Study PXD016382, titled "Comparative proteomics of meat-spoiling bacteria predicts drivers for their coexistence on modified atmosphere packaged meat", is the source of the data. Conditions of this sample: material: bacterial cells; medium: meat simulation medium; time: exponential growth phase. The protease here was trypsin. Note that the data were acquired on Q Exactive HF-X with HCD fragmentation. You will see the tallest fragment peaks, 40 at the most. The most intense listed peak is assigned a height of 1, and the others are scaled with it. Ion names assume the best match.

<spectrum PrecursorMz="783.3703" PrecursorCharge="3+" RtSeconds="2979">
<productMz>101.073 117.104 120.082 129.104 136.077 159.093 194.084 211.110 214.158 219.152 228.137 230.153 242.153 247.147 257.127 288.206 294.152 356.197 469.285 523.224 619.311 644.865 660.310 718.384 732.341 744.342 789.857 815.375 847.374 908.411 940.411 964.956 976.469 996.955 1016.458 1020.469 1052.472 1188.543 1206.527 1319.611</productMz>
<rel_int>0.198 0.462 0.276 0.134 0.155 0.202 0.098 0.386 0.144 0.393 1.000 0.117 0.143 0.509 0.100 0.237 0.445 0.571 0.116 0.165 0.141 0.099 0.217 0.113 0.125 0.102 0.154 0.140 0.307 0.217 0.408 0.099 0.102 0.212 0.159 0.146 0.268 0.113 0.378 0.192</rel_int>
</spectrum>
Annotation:
* 294.15 = y2 +M(ox)K
* 523.22 = y4 +ND
* 1016.46 = y8
* 1188.54 = y10 +TA
* 732.34 = y12^2 +FQ
* 789.86 = y13^2 +D
* 847.37 = y14^2 +D
* 940.41 = y15^2 +W
* 996.96 = y16^2 +L
* 228.14 = b2 +VQ
* 356.20 = b3 +Q
* 469.29 = b4 +L
* 129.10 = y1-H2O
* 230.15 = y2-CH4SO
* 815.38 = y14-CH4SO^2
* 908.41 = y15-CH4SO^2
* 964.96 = y16-CH4SO^2
* 1052.47 = y17-NH3^2
* 211.11 = b2-NH3
* 214.16 = int(QL-CO)
* 242.15 = int(QL)
* 257.13 = int(QQ)
* 101.07 = Q immonium
* 120.08 = F immonium
* 159.09 = W immonium
Call: VQQLWDDFQTAHQLDNDM(ox)K 99%
Chemical formula: C101H150N28O35S
Calculated mass: 2347.0539 Da
Share of listed intensity explained: 65%
Cleavages seen: 10 of 18
Measured neutral mass: 2347.089 Da